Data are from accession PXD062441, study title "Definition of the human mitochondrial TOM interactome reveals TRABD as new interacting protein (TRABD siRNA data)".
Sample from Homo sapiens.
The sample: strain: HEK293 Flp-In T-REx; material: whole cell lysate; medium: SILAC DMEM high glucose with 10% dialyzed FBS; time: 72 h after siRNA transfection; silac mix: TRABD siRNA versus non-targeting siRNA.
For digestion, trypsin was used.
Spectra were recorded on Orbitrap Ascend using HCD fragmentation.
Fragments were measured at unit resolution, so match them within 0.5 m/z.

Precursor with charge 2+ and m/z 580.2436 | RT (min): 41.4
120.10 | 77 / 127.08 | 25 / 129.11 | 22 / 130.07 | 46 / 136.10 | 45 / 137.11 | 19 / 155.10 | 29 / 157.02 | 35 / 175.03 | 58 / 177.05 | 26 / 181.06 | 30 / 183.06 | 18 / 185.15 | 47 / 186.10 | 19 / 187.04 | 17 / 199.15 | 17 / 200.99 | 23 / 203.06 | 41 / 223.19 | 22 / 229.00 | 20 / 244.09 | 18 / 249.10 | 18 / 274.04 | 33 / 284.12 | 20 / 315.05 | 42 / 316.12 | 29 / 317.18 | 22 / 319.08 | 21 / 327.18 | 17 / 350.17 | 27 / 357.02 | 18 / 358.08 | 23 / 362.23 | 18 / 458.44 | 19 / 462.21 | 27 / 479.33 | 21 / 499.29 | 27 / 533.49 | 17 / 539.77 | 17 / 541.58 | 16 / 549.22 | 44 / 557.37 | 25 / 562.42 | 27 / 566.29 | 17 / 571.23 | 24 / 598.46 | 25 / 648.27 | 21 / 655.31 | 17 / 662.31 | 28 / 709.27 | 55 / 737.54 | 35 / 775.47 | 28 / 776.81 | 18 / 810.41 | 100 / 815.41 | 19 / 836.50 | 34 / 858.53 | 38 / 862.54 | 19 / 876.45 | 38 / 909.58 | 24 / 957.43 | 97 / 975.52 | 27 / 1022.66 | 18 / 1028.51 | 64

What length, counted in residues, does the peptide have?
9 amino acid residues.

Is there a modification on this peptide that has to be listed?
Yes. Reportable: carbamidomethylation on C5, carbamidomethylation on C8 and a heavy SILAC label on K9.

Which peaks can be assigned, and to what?
155.10 y1, 315.05 y2, 462.21 y3, 549.22 y4, 709.27 y5, 810.41 y6, 957.43 y7, 479.33 y7 2+, 1028.51 y8, 203.06 b2, 350.17 b3, 185.15 b2-H2O, 175.03 a2, 571.23 precursor-H2O 2+, 120.10 F immonium

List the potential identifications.
MAFTC[Carbamidomethyl]SFC[Carbamidomethyl]K[Label:13C(6)15N(2)]
Assignment confidence: 99%

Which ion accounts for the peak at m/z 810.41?
That's y6 at m/z 810.41, in other words the last 6 residues (TCSFCK), charge 1+.